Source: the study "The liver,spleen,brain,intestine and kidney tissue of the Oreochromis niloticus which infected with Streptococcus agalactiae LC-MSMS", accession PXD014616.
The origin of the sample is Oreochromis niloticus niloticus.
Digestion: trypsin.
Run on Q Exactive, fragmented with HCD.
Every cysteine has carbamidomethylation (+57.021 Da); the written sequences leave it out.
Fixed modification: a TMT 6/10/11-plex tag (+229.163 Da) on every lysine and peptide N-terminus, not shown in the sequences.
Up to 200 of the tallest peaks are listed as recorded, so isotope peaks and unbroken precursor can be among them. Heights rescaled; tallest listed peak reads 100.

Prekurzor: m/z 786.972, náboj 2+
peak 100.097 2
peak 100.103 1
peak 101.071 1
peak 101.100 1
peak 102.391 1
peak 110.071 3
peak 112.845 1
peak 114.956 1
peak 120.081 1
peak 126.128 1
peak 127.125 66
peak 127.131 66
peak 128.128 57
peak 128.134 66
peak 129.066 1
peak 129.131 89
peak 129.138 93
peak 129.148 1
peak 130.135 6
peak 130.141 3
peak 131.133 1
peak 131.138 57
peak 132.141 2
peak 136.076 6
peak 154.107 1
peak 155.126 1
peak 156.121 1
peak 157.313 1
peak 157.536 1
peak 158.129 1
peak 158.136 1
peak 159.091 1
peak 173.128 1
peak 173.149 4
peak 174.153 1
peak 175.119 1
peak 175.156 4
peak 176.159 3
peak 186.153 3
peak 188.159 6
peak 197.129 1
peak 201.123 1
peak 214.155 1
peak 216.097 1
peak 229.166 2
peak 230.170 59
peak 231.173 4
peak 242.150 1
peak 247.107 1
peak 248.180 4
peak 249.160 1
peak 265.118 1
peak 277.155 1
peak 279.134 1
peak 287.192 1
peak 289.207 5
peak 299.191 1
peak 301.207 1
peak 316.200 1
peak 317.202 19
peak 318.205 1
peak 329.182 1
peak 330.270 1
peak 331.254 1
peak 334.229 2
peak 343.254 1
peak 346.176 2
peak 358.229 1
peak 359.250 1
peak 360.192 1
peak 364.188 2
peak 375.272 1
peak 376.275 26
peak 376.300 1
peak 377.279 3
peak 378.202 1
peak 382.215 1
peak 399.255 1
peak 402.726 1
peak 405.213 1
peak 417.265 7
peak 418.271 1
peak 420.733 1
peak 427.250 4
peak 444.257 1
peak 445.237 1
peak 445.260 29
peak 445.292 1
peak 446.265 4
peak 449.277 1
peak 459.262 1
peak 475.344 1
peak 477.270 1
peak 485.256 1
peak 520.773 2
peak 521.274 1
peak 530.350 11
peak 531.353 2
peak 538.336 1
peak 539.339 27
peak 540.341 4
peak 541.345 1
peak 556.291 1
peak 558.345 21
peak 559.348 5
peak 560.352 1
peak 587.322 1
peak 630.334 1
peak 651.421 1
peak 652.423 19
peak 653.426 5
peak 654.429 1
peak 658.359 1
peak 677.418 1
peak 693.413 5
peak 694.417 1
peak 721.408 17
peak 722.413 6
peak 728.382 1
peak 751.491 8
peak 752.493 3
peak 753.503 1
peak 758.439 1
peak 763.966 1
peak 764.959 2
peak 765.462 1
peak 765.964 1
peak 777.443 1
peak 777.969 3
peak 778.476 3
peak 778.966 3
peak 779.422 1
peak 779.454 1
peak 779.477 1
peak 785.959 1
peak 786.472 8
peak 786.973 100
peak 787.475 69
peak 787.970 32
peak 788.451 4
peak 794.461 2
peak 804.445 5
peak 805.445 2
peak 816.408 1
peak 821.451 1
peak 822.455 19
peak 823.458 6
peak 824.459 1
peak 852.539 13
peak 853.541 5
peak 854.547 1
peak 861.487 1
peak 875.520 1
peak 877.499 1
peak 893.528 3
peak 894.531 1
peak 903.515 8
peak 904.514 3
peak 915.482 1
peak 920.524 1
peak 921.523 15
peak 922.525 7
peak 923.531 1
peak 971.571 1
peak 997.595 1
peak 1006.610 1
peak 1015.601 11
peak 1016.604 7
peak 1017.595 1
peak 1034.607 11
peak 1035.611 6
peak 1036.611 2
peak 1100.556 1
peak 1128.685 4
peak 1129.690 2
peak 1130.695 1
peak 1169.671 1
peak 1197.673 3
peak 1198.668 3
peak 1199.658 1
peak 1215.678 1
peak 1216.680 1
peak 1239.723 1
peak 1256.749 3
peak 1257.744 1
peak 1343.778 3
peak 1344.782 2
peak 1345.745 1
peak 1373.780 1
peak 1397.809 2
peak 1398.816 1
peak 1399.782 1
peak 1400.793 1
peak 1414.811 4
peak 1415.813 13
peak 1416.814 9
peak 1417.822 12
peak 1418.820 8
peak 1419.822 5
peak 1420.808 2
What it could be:
- SQLYTVIYK, probability 99%
Protein: Delta(14)-sterol reductase LBR (LBR, I3JZS4)
Residues: 34-42
Species: Oreochromis niloticus
Peaks accounted for:
101.07 imm. Q
126.13 tag reporter
127.13 tag reporter
127.13 tag reporter
128.13 tag reporter
128.13 tag reporter
129.13 tag reporter
129.14 tag reporter
130.14 tag reporter
130.14 tag reporter
131.13 tag reporter
131.14 tag reporter
132.14 tag reporter iso1
136.08 imm. Y
173.13 internal TV-CO
201.12 internal TV
214.16 internal QL-CO
230.17 tag ion
231.17 tag ion iso1
242.15 internal QL
247.11 internal YT-H2O
249.16 internal LY-CO
265.12 internal YT
277.16 internal LY
289.21 a1
317.20 b1
318.21 b1 iso1
346.18 internal YTV-H2O
359.25 y1-NH3
360.19 internal LYT-H2O
364.19 internal YTV
376.28 y1
377.28 y1 iso1
378.20 internal LYT
405.21 internal QLY
417.27 a2
418.27 a2 iso1
427.25 b2-H2O
445.26 b2
446.27 b2 iso1
477.27 internal LYTV
530.35 a3
531.35 a3 iso1
539.34 y2
540.34 y2 iso1
541.35 y2 iso2
558.35 b3
559.35 b3 iso1
560.35 b3 iso2
652.42 y3
653.43 y3 iso1
654.43 y3 iso2
693.41 a4
694.42 a4 iso1
721.41 b4
722.41 b4 iso1
751.49 y4
752.49 y4 iso1
753.50 y4 iso2
777.97 precursor-H2O++
778.48 precursor-H2O++ iso1
786.97 precursor++
787.48 precursor++ iso1
787.97 precursor++ iso2
794.46 a5
804.45 b5-H2O
805.45 b5-H2O iso1
822.46 b5
823.46 b5 iso1
824.46 b5 iso2
852.54 y5
853.54 y5 iso1
854.55 y5 iso2
893.53 a6
894.53 a6 iso1
903.52 b6-H2O
904.51 b6-H2O iso1
921.52 b6
922.53 b6 iso1
923.53 b6 iso2
997.60 y6-H2O
1006.61 a7
1015.60 y6
1016.60 y6 iso1
1034.61 b7
1035.61 b7 iso1
1036.61 b7 iso2
1128.69 y7
1129.69 y7 iso1
1130.70 y7 iso2
1169.67 a8
1197.67 b8
1198.67 b8 iso1
1239.72 y8-NH3
1256.75 y8
1257.74 y8 iso1